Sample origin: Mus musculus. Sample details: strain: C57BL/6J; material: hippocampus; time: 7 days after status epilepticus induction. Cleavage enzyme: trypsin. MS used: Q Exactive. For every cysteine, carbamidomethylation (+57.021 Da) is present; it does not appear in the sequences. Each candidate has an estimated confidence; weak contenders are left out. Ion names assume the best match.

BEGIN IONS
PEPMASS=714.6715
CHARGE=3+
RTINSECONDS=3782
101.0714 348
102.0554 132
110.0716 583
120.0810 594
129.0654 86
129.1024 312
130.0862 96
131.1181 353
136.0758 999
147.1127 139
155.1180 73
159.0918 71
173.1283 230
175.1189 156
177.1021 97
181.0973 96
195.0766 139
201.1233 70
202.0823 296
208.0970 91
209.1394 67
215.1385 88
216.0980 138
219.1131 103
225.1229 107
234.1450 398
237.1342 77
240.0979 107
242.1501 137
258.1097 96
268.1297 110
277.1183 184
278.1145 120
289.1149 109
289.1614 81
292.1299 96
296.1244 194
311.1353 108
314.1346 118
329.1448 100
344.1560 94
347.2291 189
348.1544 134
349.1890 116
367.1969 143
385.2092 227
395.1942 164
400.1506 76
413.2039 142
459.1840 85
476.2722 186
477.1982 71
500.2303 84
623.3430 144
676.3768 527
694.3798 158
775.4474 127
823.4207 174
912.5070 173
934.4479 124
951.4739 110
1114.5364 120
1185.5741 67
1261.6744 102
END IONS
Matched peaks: 147.1127 -> y1 +K | 234.1450 -> y2 +S | 347.2291 -> y3 +I | 476.2722 -> y4 +E | 623.3430 -> y5 +F | 694.3798 -> y6 +A | 823.4207 -> y7 +E | 951.4739 -> y8 +Q | 1114.5364 -> y9 +Y | 1185.5741 -> y10 +A | 314.1346 -> b3 +[Gln->pyro-Glu]-QTT | 413.2039 -> b4 +V | 500.2303 -> b5 +S | 129.1024 -> y1-18 | 130.0862 -> y1-17 | 934.4479 -> y8-17 | 195.0766 -> b2-18 | 296.1244 -> b3-18 | 395.1942 -> b4-18 | 385.2092 -> a4 | 173.1283 -> int. TV-28 | 201.1233 -> int. TV | 202.0823 -> int. SN | 216.0980 -> int. SQ | 219.1131 -> int. AF | 240.0979 -> int. QE-18 | 258.1097 -> int. QE | 277.1183 -> int. FE | 289.1149 -> int. SNS | 292.1299 -> int. YQ | 311.1353 -> int. QEA-18 | 329.1448 -> int. QEA | 344.1560 -> int. SQQ | 348.1544 -> int. EAF | 477.1982 -> int. EAFE | 101.0714 -> imm(Q) | 102.0554 -> imm(E) | 120.0810 -> imm(F) | 136.0758 -> imm(Y)
Candidates:
1. [Gln->pyro-Glu]-QTTVSNSQQAYQEAFEISK, secure, 99%
Mass error: +0.6 ppm
Explained intensity: 66%
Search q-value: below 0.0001
Protein match: 14-3-3 protein beta/alpha (Ywhab, Q9CQV8)
Position in protein: 141-159